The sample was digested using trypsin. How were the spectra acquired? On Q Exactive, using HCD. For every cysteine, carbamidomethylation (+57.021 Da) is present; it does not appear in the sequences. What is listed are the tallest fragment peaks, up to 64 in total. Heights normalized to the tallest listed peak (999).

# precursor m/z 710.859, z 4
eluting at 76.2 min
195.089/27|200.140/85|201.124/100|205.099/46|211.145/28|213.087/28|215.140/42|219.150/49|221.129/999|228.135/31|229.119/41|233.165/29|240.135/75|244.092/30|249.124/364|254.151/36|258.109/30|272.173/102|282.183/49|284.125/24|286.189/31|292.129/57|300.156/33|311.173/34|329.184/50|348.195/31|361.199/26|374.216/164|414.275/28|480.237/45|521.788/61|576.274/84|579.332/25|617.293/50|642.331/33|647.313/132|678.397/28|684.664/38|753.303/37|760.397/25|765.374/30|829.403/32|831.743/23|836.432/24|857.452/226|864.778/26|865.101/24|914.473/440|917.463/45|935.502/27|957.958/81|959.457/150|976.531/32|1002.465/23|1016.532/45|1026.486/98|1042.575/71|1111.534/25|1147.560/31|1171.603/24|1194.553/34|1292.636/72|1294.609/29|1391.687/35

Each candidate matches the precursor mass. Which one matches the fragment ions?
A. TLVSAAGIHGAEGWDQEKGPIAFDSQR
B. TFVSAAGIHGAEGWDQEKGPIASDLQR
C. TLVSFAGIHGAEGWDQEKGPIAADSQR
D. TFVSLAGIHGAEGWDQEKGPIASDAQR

Option D.

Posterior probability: 0.99
Ions assigned: y3 = 374.216, y5 = 576.274, y6 = 647.313, y7 = 760.397, y8 = 857.452, y9 = 914.473, y10 = 1042.575, y10++ = 521.788, y11 = 1171.603, y15++ = 829.403, y18++ = 957.958, y19++ = 1026.486, y19+++ = 684.664, y21++ = 1111.534, y24+++ = 831.743, y25+++ = 864.778, b2 = 249.124, b3 = 348.195, a2 = 221.129, int(HG) = 195.089, int(SL) = 201.124, int(PI) = 211.145, int(DQ) = 244.092, int(QE) = 258.109, int(PIA) = 282.183, int(SLAG) = 329.184